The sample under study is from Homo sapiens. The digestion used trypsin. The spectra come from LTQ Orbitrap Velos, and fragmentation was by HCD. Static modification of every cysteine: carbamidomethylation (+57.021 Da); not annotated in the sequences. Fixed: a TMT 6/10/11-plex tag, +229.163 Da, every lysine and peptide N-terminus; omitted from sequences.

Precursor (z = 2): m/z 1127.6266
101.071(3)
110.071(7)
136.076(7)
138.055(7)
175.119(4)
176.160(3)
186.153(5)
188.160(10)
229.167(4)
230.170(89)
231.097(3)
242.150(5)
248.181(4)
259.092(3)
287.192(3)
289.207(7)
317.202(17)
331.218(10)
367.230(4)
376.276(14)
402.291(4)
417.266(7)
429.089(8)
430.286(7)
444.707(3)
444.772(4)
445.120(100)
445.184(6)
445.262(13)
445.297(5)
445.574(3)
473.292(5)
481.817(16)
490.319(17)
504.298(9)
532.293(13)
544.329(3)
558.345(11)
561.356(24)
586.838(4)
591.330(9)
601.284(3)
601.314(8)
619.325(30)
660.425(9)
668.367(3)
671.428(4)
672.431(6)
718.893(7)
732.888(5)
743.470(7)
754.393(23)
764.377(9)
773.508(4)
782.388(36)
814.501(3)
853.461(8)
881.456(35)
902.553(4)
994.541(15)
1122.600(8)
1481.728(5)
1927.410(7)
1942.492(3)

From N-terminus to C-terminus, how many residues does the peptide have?
It contains 16 residues.

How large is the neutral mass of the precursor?
Evaluating 2 × (m/z − 1.00728) gives 2253.239 Da.

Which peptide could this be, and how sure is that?
SQSSYVLQTEELVANK - highly likely

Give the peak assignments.
376.276 is y1; 490.319 is y2; 561.356 is y3; 660.425 is y4; 773.508 is y5; 902.553 is y6; 317.202 is b1; 445.262 is b2; 532.293 is b3; 619.325 is b4; 782.388 is b5; 881.456 is b6; 994.541 is b7; 1122.600 is b8; 1481.728 is b11; 473.292 is y2-NH3; 544.329 is y3-NH3; 853.461 is y13-NH3++; 601.314 is b4-H2O; 764.377 is b5-H2O; 289.207 is a1; 417.266 is a2; 504.298 is a3; 591.330 is a4; 754.393 is a5; 231.097 is internal TE; 242.150 is internal LQ; 259.092 is internal EE; 101.071 is immonium Q; 136.076 is immonium Y; 230.170 is intact tag

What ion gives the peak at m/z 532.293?
The peak at m/z 532.293 is the ion b3, which here means the first 3 residues (SQS), charge 1+.

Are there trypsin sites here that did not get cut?
No.